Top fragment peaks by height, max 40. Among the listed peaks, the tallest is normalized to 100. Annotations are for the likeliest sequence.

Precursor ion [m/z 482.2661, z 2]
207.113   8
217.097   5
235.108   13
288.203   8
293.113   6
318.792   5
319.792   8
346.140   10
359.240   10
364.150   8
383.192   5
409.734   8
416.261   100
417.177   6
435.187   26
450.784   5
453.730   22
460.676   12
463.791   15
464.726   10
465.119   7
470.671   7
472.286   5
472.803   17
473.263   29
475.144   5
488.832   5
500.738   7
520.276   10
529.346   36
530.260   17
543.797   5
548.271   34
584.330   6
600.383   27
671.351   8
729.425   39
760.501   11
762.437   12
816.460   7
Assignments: {"y4": 416.261, "y7": 729.425, "y5": 529.346, "b5": 548.271, "p-18^2": 473.263, "y6": 600.383, "b4": 435.187, "b5-18": 530.260, "b2": 235.108, "a5": 520.276, "b3-18": 346.140, "y3": 359.240, "a2": 207.113, "b3": 364.150, "y2": 288.203, "y8": 816.460, "b4-18": 417.177, "b2-18": 217.097}
Leading candidate: FSEAIGALR (confidence 99%)
Error: -0.9 ppm | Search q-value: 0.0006 | Protein: EH domain-containing protein 2 (EHD2, Q9NZN4) | Location: 200-208 | Neutral mass: 962.518 Da | Order taken from the database: L8-R9

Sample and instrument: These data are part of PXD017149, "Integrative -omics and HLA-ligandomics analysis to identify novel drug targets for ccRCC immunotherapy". Sample species: Homo sapiens. HLA ligandomics of clear cell renal cell carcinoma tumors, paired non-tumor kidney tissue and benign tissues was used to find tumor-exclusive HLA-presented peptides. These were intersected with ccRCC-enriched pathway genes from transcriptomics to propose immunotherapy targets. Recorded for this sample: material: tumor tissue; clinical group: clear cell renal cell carcinoma; extract: HLA class I peptides (W6/32 immunoprecipitation). Protease treatment was omitted before the peptides were measured. Fragmentation: CID; instrument: LTQ Orbitrap.